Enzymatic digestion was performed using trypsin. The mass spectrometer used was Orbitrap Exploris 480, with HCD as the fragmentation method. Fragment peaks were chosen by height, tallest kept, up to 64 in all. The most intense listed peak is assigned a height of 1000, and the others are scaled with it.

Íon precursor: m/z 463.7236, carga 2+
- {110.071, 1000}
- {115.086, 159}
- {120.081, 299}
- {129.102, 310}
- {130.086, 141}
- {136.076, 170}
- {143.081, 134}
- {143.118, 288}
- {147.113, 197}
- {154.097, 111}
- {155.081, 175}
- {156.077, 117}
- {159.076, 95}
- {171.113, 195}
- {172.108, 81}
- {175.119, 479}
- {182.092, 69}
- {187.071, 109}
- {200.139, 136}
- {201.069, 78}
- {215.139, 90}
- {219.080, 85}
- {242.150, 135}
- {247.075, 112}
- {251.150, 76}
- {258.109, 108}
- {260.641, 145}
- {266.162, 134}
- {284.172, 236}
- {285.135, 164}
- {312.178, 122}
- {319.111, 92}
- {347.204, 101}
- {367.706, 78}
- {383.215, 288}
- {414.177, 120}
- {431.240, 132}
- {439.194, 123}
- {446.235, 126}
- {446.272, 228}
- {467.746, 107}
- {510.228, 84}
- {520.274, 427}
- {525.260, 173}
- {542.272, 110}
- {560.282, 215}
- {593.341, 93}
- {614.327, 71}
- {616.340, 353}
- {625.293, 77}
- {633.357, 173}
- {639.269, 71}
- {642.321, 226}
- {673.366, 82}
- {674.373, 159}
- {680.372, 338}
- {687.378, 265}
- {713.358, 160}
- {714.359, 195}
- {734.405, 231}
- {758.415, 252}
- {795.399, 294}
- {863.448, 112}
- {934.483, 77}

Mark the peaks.
175.119: y1, 347.204: y3, 446.272: y4, 593.341: y5, 680.372: y6, 795.399: y7, 247.075: b2, 219.080: a2, 120.081: immonium F

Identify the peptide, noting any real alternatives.
MDSFVTAR - 0.99
Probably co-isolated: NLREEALEFHK [z=3] - 147.113: y1, 284.172: y2, 431.240: y3, 560.282: y4, 642.321: b5, 673.366: y5, 713.358: b6